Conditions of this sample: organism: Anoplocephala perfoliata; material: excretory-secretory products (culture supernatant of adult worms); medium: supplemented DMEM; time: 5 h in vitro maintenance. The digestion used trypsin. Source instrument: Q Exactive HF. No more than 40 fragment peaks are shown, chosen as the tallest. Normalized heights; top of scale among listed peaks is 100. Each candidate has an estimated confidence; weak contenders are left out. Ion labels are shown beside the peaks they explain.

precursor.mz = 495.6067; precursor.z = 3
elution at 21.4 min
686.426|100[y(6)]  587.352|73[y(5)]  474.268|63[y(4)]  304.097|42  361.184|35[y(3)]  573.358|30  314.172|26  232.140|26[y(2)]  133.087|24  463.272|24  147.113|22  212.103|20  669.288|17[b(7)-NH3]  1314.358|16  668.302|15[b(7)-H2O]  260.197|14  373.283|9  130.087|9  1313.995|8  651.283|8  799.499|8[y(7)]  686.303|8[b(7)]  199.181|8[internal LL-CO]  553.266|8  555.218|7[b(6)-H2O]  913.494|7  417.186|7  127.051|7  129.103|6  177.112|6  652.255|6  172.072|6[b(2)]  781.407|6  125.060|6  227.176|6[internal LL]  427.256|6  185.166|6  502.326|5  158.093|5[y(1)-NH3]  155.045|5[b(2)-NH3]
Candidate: GNTGENLLVLLEGR - 99%
Mass error: -0.8 ppm
Explained intensity: 54%
Residues whose order the peaks leave open: G1-N2, T3-L7, G13-R14